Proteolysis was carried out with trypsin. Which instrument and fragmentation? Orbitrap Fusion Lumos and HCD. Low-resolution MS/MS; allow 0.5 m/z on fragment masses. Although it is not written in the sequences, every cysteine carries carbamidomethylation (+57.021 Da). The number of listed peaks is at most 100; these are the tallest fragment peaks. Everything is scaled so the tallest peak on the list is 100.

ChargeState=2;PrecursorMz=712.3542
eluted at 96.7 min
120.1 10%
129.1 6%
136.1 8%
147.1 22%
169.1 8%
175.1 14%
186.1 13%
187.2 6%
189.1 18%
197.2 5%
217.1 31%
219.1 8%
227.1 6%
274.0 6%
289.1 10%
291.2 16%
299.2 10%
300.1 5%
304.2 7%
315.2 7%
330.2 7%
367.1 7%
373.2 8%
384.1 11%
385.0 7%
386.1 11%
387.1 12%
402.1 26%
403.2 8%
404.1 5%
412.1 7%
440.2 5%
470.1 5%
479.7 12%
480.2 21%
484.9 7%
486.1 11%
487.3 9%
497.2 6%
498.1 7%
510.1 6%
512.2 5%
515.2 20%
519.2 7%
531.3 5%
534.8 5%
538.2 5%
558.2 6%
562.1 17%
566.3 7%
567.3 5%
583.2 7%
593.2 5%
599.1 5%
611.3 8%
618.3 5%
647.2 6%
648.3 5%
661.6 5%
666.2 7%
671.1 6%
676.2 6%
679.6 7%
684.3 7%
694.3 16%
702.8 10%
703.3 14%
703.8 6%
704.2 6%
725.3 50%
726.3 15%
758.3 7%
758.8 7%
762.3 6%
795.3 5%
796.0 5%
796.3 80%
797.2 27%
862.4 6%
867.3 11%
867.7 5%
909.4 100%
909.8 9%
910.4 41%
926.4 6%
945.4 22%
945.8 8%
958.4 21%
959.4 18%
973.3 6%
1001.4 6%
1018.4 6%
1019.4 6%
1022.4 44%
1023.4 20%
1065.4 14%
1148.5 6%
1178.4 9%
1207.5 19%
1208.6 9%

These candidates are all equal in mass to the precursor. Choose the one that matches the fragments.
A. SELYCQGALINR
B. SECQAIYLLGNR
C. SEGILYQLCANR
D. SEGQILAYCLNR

D, SEGQILAYCLNR. The matched b and y ions number 10 for A, 4 for B, 7 for C and 14 for D.

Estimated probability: 99%
Matched peaks:
- 136.1: immonium Y
- 175.1: y_1
- 189.1: a_2
- 217.1: b_2
- 274.0: b_3
- 289.1: y_2
- 384.1: b_4-H2O
- 402.1: b_4 or y_3
- 497.2: b_5-H2O
- 515.2: b_5
- 562.1: y_4
- 611.3: b_6-NH3
- 703.3: p-H2O 2+
- 725.3: y_5
- 726.3: y_5 isotope
- 796.3: y_6
- 797.2: y_6 isotope
- 862.4: b_8
- 909.4: y_7
- 1022.4: y_8 or b_9
- 1207.5: y_10
- 1208.6: y_10 isotope